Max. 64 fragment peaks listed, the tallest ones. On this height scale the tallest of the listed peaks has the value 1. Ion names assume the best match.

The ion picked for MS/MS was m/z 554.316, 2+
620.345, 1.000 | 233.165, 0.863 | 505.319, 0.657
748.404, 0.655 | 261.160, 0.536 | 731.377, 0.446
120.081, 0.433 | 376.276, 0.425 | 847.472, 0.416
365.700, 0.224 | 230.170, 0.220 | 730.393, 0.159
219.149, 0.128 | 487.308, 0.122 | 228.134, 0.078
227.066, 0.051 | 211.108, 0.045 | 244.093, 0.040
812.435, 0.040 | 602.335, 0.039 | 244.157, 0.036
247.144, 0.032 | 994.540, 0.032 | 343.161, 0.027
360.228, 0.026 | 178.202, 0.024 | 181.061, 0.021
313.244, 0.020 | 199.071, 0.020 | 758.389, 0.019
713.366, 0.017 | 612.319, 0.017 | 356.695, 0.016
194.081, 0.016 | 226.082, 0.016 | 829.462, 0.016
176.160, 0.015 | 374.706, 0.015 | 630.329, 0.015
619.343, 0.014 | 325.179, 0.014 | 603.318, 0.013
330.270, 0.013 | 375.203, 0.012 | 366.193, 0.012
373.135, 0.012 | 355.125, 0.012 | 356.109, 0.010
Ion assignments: 376.276 is y1, 505.319 is y2, 620.345 is y3, 748.404 is y4, 374.706 is y4++, 847.472 is y5, 994.540 is y6, 261.160 is b2, 360.228 is b3, 603.318 is b5, 487.308 is y2-H2O, 602.335 is y3-H2O, 730.393 is y4-H2O, 731.377 is y4-NH3, 365.700 is y4-H2O++, 366.193 is y4-NH3++, 829.462 is y5-H2O, 233.165 is a2, 219.149 is int(FV-CO), 228.134 is int(VQ), 244.093 is int(QD), 247.144 is int(FV), 343.161 is int(VQD), 355.125 is int(QDE-H2O), 373.135 is int(QDE), 375.203 is int(FVQ), 120.081 is Imm-F, 230.170 is tag ion
Assignment: LFVQDEK(tmt)
Reliability: firm, 99%
Other possibilities: none
Chemical formula: C48[13C]4H83N10[15N]O15
Monoisotopic mass: 1106.6175 Da
Cleavages seen: 6 of 6
Protein: Dipeptidyl peptidase 3 (Dpp3, Q99KK7)
Location: 460-466
Measured neutral mass: 1106.617 Da

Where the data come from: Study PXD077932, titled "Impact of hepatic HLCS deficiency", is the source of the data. Taxon: Mus musculus. Sample details: run type: fraction series; material: liver; genotype: Hlcs floxed; time: 24 h fasted; tmt mix: eGFP-injected control and iCre-injected Hlcs liver knockout; fraction: 17. The proteins had been digested by trypsin. Peptides were fragmented with HCD and the spectra were recorded on Orbitrap Fusion Lumos.